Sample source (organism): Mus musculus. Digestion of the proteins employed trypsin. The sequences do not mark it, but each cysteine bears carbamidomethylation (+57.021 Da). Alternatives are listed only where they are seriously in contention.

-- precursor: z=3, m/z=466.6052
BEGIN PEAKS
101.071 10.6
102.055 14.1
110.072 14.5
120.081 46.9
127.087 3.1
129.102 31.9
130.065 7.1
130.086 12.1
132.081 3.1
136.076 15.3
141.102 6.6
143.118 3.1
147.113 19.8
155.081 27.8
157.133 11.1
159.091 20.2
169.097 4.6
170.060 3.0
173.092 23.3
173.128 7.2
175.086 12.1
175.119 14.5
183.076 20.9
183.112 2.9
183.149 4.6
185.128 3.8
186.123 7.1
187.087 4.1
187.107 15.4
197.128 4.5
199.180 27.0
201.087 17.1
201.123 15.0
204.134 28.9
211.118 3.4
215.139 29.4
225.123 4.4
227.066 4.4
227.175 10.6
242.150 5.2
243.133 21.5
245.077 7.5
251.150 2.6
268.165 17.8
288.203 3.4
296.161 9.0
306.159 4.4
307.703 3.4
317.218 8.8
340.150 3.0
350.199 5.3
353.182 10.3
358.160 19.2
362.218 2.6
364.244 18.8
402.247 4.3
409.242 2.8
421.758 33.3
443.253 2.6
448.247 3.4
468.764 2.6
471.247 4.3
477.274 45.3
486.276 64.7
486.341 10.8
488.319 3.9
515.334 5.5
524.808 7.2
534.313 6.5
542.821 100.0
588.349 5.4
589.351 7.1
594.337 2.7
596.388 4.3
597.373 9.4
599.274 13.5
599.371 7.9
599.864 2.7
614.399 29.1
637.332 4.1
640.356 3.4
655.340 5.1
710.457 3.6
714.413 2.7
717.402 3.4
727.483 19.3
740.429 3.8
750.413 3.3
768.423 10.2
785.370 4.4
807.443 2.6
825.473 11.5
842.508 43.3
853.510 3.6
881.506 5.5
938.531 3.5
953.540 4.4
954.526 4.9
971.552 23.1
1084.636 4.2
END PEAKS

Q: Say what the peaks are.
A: 101.071 Imm-Q, 102.055 a1, 129.102 y1-H2O, 130.086 y1-NH3, 147.113 y1, 201.123 y2-NH3, 215.139 a2, 225.123 b2-H2O, 243.133 b2, 296.161 b3-H2O, 362.218 y10+++, 409.242 b4-H2O, 421.758 y8++, 477.274 y9-H2O++, 486.276 y9++, 534.313 y10-NH3++, 542.821 y10++, 825.473 b8, 842.508 y8, 954.526 y9-NH3, 971.552 y9, 1084.636 y10

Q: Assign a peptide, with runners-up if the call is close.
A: {"ELAIEVGLQNIAK": "high, 98%"}